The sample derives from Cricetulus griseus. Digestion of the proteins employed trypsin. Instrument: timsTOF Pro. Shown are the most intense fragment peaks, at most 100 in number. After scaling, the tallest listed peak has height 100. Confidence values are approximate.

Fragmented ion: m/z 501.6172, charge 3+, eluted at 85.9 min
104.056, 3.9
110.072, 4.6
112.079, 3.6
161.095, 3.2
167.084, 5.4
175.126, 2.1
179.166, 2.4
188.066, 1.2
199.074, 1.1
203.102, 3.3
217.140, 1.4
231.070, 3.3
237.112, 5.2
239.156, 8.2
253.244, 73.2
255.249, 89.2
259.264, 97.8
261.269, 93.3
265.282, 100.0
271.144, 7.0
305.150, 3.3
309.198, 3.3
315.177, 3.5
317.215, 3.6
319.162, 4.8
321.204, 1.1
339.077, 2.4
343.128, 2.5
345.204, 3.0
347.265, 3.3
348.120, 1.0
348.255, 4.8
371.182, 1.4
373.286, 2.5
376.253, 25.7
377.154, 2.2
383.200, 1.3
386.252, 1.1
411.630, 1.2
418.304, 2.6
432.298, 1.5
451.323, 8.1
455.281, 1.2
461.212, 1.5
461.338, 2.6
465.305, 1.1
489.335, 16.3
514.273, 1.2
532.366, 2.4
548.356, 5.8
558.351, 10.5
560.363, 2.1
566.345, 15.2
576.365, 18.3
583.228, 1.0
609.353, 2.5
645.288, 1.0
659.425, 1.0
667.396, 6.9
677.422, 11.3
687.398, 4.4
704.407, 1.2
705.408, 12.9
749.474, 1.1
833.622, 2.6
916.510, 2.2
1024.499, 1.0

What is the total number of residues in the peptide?
The peptide is 8 residues long.

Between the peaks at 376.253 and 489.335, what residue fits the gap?
The gap comes to 113.082. The residue that fits is leucine or isoleucine (L/I), residue mass 113.084.

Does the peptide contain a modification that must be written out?
Yes, record a TMTpro tag on the N-terminus and a TMTpro tag on K8.

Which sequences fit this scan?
{"[+304.2071]-AISEMTDK[+304.2071]": "99%"}

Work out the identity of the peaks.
{"348.255": "a1+", "376.253": "b1+", "451.323": "y1+", "461.338": "a2+", "489.335": "b2+", "558.351": "b3-H2O+", "566.345": "y2+", "576.365": "b3+", "667.396": "y3+", "687.398": "b4-H2O+", "705.408": "b4+"}

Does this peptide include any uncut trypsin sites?
Zero.

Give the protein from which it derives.
ADP-ribosylation factor (Arf4, G3GUS2), residues 135 to 142.

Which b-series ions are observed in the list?
b1, b2, b3 and b4.

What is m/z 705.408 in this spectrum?
You are looking at b4+ at m/z 705.408, which corresponds to the first 4 residues (AISE), charge 1+.